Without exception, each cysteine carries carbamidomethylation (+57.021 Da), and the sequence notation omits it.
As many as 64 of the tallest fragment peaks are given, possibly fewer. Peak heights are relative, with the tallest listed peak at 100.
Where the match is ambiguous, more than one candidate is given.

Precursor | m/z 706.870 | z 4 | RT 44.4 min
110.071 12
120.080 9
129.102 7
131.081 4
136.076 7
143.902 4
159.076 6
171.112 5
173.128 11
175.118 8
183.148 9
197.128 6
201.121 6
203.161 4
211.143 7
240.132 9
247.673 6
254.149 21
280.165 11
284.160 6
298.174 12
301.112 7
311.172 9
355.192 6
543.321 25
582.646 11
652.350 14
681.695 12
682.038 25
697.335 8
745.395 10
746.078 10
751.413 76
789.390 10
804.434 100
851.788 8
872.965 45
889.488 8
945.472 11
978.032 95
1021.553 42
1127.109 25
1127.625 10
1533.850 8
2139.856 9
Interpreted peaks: 175.118 y1 +R; 543.321 y5; 945.472 y9; 804.434 y15(2+); 872.965 y16(2+) +H; 978.032 y18(2+) +PL; 1021.553 y19(2+) +S; 751.413 y21(3+) +PL; 159.076 b2 +AS; 254.149 b3-H2O; 311.172 b4-H2O; 131.081 a2; 171.112 internal LG; 173.128 internal SL-CO; 183.148 internal PL-CO; 201.121 internal SL; 211.143 internal PL; 280.165 internal PLS-H2O; 298.174 internal PLS; 301.112 internal GAGD; 110.071 immonium H
Assignment: ASLGAGDPLSPLHPARPLQMAAEPISAR with an M+1 precursor (confidence 0.90)
Mods: none; Molecular formula: C123H203N37O37S; Backbone bonds with an ion: 9 of 27; Protein match: Insulin gene enhancer protein ISL-1 (ISL1, P61371); Location: 139-166; Observed mass: 2823.451 Da (M+1 peak); Order not shown by the fragments: A1-S2, L3-D7, P8-L9, P11-L12, P14-Q19, M20-E23, P24-A27

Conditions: Species sampled: Homo sapiens. The protein sample was treated with trypsin for digestion. For these spectra the fragmentation method was HCD.